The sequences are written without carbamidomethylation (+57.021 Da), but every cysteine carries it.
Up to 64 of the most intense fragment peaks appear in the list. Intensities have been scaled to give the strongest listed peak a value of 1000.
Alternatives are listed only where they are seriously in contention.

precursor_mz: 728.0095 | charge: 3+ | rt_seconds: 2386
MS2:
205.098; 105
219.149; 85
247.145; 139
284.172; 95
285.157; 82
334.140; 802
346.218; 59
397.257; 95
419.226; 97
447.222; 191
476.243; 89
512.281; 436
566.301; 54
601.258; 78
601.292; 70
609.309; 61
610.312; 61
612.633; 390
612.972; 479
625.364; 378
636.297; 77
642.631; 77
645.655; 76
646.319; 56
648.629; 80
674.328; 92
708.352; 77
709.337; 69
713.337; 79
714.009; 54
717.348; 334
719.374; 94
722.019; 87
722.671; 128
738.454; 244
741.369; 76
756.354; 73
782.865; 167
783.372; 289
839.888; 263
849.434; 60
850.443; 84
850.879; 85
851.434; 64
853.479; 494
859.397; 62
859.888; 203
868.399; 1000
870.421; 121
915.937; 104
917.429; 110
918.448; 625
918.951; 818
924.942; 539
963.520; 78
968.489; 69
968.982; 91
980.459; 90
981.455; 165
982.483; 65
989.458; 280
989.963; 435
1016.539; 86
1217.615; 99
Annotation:
868.399	y15^2
334.140	b3
924.942	y16^2
853.479	y7
512.281	y4
989.963	y17^2+i
625.364	y5
717.348	y12^2
783.372	y13^2+i
989.458	y17^2
839.888	y14^2
738.454	y6
859.888	y15-NH3^2
447.222	b4
782.865	y13^2
205.098	b2
915.937	y16-H2O^2
1217.615	y10
419.226	a4
284.172	y2
397.257	y3
980.459	y17-H2O^2
1016.539	y8
285.157	internal IGN
601.258	b6-NH3
708.352	y12-H2O^2
859.397	y15-H2O^2
609.309	y10^2
Leading candidate: GFEIGNMSESNYDLIDLHK, 99%
Elemental formula: C95H144N24O33S
Calculated monoisotopic mass: 2181.0048 Da
Share of listed intensity explained: 59%
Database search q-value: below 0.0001
From protein: Isoleucine--tRNA ligase (ileS, A0ABY0LDL5)
Order taken from the database: G1-F2, S8-E9, S10-N11, H18-K19

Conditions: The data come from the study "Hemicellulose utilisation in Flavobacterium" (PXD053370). Material from Flavobacterium sp. F52 was analysed. Sample details: material: whole cells; medium: minimal A medium with glucose. The digestion used trypsin. Spectra were acquired on Orbitrap Fusion.